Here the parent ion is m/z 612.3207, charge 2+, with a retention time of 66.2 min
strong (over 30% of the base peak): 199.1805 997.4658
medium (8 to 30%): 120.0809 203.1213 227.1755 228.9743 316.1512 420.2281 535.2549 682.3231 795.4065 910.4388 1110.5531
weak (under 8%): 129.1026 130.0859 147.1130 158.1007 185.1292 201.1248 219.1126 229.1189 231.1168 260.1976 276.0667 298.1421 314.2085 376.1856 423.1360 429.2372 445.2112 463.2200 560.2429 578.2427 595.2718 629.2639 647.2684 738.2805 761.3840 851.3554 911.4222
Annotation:
120.0809 Imm-F
129.1026 y(1)-H2O
130.0859 y(1)-NH3
147.1130 y(1)
199.1805 a(2)
201.1248 int. IS
227.1755 b(2)
229.1189 int. DL
260.1976 y(2)
276.0667 int. DC(+57.02)
298.1421 int. ISD-H2O
314.2085 b(3)
316.1512 int. ISD
376.1856 int. DLF
420.2281 y(3)
423.1360 int. FDC(+57.02)
429.2372 b(4)
463.2200 int. SDLF
535.2549 y(4)
682.3231 y(5)
795.4065 y(6)
910.4388 y(7)
997.4658 y(8)
1110.5531 y(9)
Peptide: LISDLFDC(+57.02)IK
Conf.: high
PTMs: carbamidomethylation on C8; Chemical formula: C55H90N12O17S; Calculated monoisotopic mass: 1222.6268 Da; Precursor error: +0.1 ppm; Share of listed intensity explained: 85%; Bond coverage: 9 of 9; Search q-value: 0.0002

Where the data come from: Recorded for this sample: organism: Metallosphaera javensis; material: whole cells; treatment: none (host monoculture). Protease: trypsin. MS2 spectra: HCD, acquired on Orbitrap Exploris 480.